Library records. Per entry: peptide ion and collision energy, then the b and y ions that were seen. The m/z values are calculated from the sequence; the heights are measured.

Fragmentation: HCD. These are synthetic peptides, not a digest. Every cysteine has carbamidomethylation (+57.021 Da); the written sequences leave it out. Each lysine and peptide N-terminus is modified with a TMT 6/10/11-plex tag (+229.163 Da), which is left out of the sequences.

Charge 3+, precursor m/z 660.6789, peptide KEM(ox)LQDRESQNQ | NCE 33
147.076 100 y1
261.119 50 y2
358.739 100 b2++
610.341 100 b6++
761.354 100 y6
860.459 50 b10++
917.480 50 b11++

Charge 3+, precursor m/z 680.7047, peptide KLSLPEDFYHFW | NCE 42
205.097 5 y1
294.218 3 b1++
350.760 4 b2++
352.166 3 y2
394.276 16 b3++
450.818 19 b4++
499.344 2 b5++
563.865 8 b6++
587.428 4 b1
621.379 100 b7++
694.913 12 b8++
700.512 2 b2
776.445 1 b9++
787.544 5 b3
900.628 6 b4
1241.751 5 b7

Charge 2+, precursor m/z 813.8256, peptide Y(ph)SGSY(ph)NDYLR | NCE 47
175.119 100 y1
288.203 14 y2
451.266 51 y3
473.200 22 b1
560.232 9 b2
566.293 4 y4
617.253 13 b3
680.336 2 y5
704.285 9 b4
947.315 1 b5
1061.358 2 b6
1176.385 3 b7

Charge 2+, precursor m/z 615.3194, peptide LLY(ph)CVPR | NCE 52
175.119 71 y1
272.172 63 y2
343.254 100 b1
371.240 7 y3
456.338 82 b2
531.271 4 y4
699.368 17 b3
859.399 1 b4

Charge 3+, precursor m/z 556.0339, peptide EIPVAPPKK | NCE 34
359.213 34 b1
376.276 6 y1
415.797 4 y3++
464.323 100 y4++
472.297 41 b2
499.842 21 y5++
549.376 4 y6++
569.350 2 b3
597.902 61 y7++
645.913 2 b8++
654.444 9 y8++
668.418 11 b4
733.534 1 y2
739.455 19 b5
830.586 5 y3
927.639 10 y4

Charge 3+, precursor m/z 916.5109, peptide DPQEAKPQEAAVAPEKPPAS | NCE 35
274.140 18 y3
345.197 100 b1
371.193 75 y4
477.777 5 y7++
564.327 43 b6++
570.308 5 b3
676.882 12 b8++
699.351 14 b4
728.450 16 y5
741.404 36 b9++
770.388 9 b5
776.922 46 b10++
812.441 52 b11++
861.975 36 b12++
897.494 34 b13++
954.546 41 y7
1010.541 5 b15++
1025.091 2 y16++
1025.583 20 y8
1124.651 5 y9
1127.646 11 b6
1189.170 3 b16++
1195.688 4 y10
1202.168 10 y19++
1620.879 4 y14
1722.943 2 b12

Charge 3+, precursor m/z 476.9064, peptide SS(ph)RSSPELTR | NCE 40
175.119 100 y1
276.167 13 y2
308.177 38 y5++
317.202 5 b1
389.251 42 y3
473.259 9 y8++
518.293 36 y4
520.734 3 b7++
615.346 88 y5
702.378 15 y6
789.410 19 y7

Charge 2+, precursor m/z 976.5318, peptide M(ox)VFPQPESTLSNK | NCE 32
376.276 21 y1
377.206 25 b1
476.274 29 b2
490.319 17 y2
552.809 4 y8++
577.351 29 y3
623.342 46 b3
665.364 8 y10++
690.435 12 y4
738.898 4 y11++
791.482 12 y5
848.454 17 b5
878.514 21 y6
1104.610 83 y8
1232.668 8 y9
1329.721 100 y10
1476.790 21 y11
1575.858 8 y12

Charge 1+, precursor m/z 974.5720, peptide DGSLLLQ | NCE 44
147.076 6 y1
260.160 2 y2
345.197 100 b1
402.219 13 b2
489.251 43 b3
602.335 23 b4
715.419 4 b5

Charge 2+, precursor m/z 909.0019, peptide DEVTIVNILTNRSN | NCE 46
133.061 2 y1
220.093 4 y2
345.197 89 b1
376.194 6 y3
474.240 100 b2
490.237 4 y4
573.308 44 b3
591.284 4 y5
674.356 68 b4
704.369 2 y6
787.440 39 b5
799.459 1 b12++
817.453 3 y7
886.508 18 b6
931.496 2 y8
1000.551 17 b7
1030.564 2 y9
1113.635 2 b8
1143.648 1 y10
1244.696 1 y11

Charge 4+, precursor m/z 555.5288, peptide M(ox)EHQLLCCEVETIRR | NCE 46
175.119 100 y1
222.656 2 y3++
273.180 12 y4++
322.157 18 b3++
331.220 5 y2
337.701 4 y5++
377.206 11 b1
386.186 41 b4++
387.235 13 y6++
442.729 10 b5++
444.304 2 y3
451.756 3 y7++
499.271 4 b6++
506.248 25 b2
531.772 8 y8++
545.352 7 y4
611.787 15 y9++
643.307 30 b3
668.329 10 y10++
674.394 6 y5
724.871 4 y11++
771.366 3 b4
773.463 4 y6
888.402 3 b12++
902.505 2 y7
1062.536 1 y8